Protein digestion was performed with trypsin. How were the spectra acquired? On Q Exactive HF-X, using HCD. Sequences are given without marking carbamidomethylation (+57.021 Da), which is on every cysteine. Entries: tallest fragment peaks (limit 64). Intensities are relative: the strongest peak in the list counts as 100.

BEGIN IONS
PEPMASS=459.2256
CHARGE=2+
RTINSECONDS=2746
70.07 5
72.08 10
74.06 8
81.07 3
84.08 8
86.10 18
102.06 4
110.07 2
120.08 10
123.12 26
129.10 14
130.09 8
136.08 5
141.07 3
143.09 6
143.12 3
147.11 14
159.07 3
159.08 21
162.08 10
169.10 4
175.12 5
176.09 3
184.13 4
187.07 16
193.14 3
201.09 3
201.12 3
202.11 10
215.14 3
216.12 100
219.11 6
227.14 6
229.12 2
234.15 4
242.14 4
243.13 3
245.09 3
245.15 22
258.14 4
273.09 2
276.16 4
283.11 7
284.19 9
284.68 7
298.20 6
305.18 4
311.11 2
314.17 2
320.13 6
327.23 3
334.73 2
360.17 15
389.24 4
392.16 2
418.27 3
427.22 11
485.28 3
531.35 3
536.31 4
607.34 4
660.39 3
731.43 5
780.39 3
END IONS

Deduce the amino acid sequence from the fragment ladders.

Given a precursor m/z of 459.2256 and a charge of 2+, the neutral mass equals 916.437 Da.

Take water plus a proton (19.018) as the start and read the y series from the C-terminus:
y1 147.11: +128.09 = K
y2 276.16: +129.05 = E
y3 389.24: +113.08 = L/I
y4 536.31: +147.07 = F
y5 607.34: +71.03 = A
Last y ion to whole peptide (MH+): 310.10 = maybe M(+15.99) + Y; order not shown

Combined: <gap 310.10>AFLEK. These steps give only the mass of each gap. Mass does not tell L from I, so L stands for either.

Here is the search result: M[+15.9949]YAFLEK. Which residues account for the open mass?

The gap of 310.10 is M[+15.9949]Y, calculated 310.099.
The peptide's calculated mass is 916.436 Da.

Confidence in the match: almost certain, 99%
Identified fragments:
147.11 y1
276.16 y2
389.24 y3
536.31 y4
607.34 y5
311.11 b2
129.10 y1-H2O
130.09 y1-NH3
258.14 y2-H2O
283.11 a2
427.22 parent-CH4SO++
84.08 imm K-NH3
86.10 imm L/I
102.06 imm E
120.08 imm F
136.08 imm Y